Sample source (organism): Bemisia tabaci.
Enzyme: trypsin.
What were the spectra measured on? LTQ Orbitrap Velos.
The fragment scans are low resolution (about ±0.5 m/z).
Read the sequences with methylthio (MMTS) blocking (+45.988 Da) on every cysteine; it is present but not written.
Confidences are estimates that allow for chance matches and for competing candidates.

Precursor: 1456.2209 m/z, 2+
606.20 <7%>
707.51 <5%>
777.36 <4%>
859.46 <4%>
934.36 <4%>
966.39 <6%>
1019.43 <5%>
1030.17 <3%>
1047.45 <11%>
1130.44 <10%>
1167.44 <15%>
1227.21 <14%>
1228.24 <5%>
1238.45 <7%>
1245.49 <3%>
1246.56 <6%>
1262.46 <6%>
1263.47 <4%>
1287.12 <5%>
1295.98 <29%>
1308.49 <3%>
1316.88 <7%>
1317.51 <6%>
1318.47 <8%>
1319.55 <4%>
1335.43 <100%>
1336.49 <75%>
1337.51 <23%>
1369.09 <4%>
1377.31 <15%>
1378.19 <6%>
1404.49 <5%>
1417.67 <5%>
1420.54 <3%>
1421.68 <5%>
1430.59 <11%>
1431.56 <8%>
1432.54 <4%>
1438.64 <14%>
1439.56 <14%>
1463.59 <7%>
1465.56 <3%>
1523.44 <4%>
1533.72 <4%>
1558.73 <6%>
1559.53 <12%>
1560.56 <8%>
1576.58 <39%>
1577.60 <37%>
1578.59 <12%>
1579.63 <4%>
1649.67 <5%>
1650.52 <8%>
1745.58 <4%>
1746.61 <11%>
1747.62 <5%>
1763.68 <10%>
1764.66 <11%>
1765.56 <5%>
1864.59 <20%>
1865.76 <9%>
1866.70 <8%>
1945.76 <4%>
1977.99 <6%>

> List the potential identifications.
SAYHFGITGLTNWKPASNQMGQFLSR 0.99

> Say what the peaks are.
966.39 y8, 1167.44 y10, 1238.45 y11, 1335.43 y12, 1463.59 y13, 1649.67 y14, 1763.68 y15, 1864.59 y16, 1227.21 y22^2, 1295.98 y23^2, 1377.31 y24^2, 606.20 b5, 934.36 b9, 1047.45 b10, 1262.46 b12, 1576.58 b14, 1945.76 b18, 1317.51 y12-H2O, 1318.47 y12-NH3, 1746.61 y15-NH3, 1130.44 b11-H2O, 1245.49 b12-NH3, 1430.59 b13-H2O, 1558.73 b14-H2O, 1559.53 b14-NH3, 1019.43 a10, 1420.54 a13, 1263.47 b12+i, 1319.55 y12-NH3+i, 1336.49 y12+i, 1431.56 b13-H2O+i, 1560.56 b14-NH3+i, 1577.60 b14+i, 1747.62 y15-NH3+i, 1764.66 y15+i, 1865.76 y16+i

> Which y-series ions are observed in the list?
y8, y10, y11, y12, y13, y14, y15, y16, y22, y23 and y24.